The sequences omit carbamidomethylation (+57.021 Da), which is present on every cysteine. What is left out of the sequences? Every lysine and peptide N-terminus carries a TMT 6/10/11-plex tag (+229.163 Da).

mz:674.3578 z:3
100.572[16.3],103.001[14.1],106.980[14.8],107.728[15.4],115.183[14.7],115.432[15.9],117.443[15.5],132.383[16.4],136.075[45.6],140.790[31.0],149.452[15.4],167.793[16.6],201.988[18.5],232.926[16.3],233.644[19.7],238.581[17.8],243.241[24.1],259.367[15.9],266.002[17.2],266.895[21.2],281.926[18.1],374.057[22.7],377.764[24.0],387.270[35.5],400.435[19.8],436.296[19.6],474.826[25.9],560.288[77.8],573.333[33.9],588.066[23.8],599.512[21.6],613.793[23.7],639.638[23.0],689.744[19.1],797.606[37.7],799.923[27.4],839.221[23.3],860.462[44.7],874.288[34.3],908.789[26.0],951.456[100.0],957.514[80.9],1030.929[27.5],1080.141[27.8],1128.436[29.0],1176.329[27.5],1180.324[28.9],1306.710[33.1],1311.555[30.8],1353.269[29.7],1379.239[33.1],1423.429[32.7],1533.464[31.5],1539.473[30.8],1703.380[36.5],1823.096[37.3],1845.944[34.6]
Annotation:
- immonium Y, 136.075
- y3, 387.270
- b3, 560.288
- y5, 573.333
- y8, 860.462
- b6, 951.456
- y9, 957.514
First choice: NTDLYDLPGMVADVLR, strong, 90%
Chemical formula: C86[13C]4H146N21[15N]O28S; Precursor mass error: +0.7 ppm; Share of listed intensity explained: 26%; Bond coverage: 6 of 15; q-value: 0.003; Organism: Mytilus galloprovincialis; Observed mass: 2020.052 Da; Residues whose order the peaks leave open: N1-D3, L4-D6, G9-V11, A12-D13, V14-R16

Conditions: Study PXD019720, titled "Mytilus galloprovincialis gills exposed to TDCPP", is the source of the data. The biological source of the sample is Mytilus galloprovincialis. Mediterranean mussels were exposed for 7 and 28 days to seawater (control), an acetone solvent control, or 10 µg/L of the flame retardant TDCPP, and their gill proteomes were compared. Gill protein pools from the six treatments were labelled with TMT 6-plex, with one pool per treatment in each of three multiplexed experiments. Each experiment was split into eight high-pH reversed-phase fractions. Sample details: run type: fraction series; material: gills; mixed conditions: control, solvent control (acetone) and TDCPP 10 µg/L at 7 and 28 days; extract: high pH reversed-phase peptide fraction; fraction: fraction 5. Proteolysis: trypsin. The spectra were recorded on LTQ Orbitrap Elite.